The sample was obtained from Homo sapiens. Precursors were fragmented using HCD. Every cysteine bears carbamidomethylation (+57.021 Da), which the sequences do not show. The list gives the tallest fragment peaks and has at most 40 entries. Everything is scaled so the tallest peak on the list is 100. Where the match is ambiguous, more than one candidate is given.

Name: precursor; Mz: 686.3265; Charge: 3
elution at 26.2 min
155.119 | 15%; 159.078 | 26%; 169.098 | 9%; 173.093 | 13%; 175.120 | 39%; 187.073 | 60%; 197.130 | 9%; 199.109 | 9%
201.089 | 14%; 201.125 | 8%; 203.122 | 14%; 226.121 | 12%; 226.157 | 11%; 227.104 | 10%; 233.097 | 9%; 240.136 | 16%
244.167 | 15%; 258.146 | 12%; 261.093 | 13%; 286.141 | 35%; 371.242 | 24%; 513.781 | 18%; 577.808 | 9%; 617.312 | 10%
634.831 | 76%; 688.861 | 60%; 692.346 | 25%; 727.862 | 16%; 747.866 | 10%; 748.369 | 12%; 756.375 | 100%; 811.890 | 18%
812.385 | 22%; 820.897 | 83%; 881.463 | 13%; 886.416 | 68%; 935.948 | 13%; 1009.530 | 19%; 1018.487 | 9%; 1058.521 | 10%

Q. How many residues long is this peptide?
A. 20 residues.

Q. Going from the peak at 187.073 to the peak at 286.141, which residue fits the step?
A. The match is valine (V): gap 99.068, residue mass 99.068.

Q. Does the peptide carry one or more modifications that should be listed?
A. None to report.

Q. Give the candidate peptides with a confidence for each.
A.
1. GEVMEGADNQGAGEQGRPVR: 99%

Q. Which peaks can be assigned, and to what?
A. a2 (159.078), y1 (175.120), b2 (187.073), PV internal (197.130), ME-CO internal (233.097), a3 (258.146), ME internal (261.093), b3 (286.141), y3 (371.242), y10 2+ (513.781), y11 2+ (577.808), y12 2+ (634.831), y13 2+ (692.346), y14 2+ (727.862), y15-NH3 2+ (747.866), y15-NH3 2+ isotope (748.369), y15 2+ (756.375), y16-H2O 2+ (811.890), y16-NH3 2+ (812.385), y16 2+ (820.897), y8-NH3 (881.463), y17 2+ (886.416), y18 2+ (935.948), y10-NH3 (1009.530)